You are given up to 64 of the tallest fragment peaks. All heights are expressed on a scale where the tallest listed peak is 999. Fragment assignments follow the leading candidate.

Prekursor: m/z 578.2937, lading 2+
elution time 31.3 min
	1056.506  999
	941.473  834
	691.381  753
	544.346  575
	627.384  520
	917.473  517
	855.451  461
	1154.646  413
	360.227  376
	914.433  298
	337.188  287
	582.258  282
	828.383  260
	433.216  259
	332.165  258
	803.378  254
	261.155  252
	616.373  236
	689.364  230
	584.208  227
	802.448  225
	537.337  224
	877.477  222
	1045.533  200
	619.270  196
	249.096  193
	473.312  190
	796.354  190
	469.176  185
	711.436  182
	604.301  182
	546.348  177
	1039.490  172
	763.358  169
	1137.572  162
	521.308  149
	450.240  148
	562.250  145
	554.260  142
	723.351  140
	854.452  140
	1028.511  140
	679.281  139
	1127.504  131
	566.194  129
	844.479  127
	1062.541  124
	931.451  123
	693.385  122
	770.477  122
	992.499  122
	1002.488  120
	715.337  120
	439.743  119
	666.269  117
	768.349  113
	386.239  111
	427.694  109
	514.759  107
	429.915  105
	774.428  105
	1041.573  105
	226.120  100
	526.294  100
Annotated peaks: 450.24 (y4), 723.35 (y6 +C[Propionamide]V), 249.10 (b2 +[Gln->pyro-Glu]-QH), 433.22 (b4 +AL), 763.36 (b7 +C[Propionamide]VG), 386.24 (y4-64)
Possible peptides: {"[Gln->pyro-Glu]-QHALC[Propionamide]VGVM[Oxidation]K": 0.85}
Elemental formula: C49H82N14O14S2
Calculated monoisotopic mass: 1154.5576 Da
Intensity explained: 7%
Bonds covered: 4 of 9
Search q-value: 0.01
Neutral mass: 1154.573 Da
Residues whose order the peaks leave open: Q1-H2, A3-L4, C5-V6, V8-K10

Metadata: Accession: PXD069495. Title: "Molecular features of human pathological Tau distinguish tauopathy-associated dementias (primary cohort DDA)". The sample was prepared from Homo sapiens. Experimental condition: material: cerebral cortex; clinical group: chronic traumatic encephalopathy; extract: sarkosyl-insoluble fraction. The proteins were cleaved with trypsin. The mass spectrometer was timsTOF Pro.